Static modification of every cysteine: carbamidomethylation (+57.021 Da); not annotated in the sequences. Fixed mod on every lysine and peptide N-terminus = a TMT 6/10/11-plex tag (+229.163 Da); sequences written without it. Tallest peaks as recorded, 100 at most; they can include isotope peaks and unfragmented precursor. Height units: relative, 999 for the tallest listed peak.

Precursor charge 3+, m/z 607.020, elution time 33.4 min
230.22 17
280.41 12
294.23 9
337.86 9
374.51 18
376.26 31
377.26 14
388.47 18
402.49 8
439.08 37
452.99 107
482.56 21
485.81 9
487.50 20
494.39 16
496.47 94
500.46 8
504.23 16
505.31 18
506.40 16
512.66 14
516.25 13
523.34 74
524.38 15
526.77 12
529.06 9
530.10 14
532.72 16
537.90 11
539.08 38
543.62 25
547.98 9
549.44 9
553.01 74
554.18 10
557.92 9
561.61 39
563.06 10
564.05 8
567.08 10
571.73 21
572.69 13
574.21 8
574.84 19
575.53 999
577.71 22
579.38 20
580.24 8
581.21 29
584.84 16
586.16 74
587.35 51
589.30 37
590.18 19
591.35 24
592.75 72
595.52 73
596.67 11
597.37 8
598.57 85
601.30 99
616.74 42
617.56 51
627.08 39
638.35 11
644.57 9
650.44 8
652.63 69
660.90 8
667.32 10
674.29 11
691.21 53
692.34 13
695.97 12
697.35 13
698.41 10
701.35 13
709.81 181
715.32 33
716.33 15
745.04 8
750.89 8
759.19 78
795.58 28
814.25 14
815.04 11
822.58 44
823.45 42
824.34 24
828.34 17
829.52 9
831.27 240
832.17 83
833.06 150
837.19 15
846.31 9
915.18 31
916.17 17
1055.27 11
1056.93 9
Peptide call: KSTESLQANVQR
Chance of being right: 99%
Formula: C71[13C]8H137N21[15N]2O25
Calculated mass: 1818.0365 Da
Bond coverage: 6 of 11
Termini: one end was not made by the enzyme
Residues whose order the peaks leave open: K1-E4, Q7-A8, Q11-R12
Ion assignments:
715.32  y6
452.99  b4²⁺
496.47  b5²⁺
553.01  b6²⁺
652.63  b8²⁺
709.81  b9²⁺
759.19  b10²⁺
601.30  precursor-H2O³⁺
716.33  y6 iso1

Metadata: Taxonomy: Homo sapiens. Recorded for this sample: run type: fraction series; material: hiPSC-derived pancreatic endocrine cells and adult pancreatic islets (mixed in TMT pool); extract: basic pH reversed-phase peptide fraction. Digestion protease: trypsin. The measurements used Orbitrap Fusion as the mass spectrometer and CID for fragmentation. Fragments were measured at unit resolution, so match them within 0.5 m/z.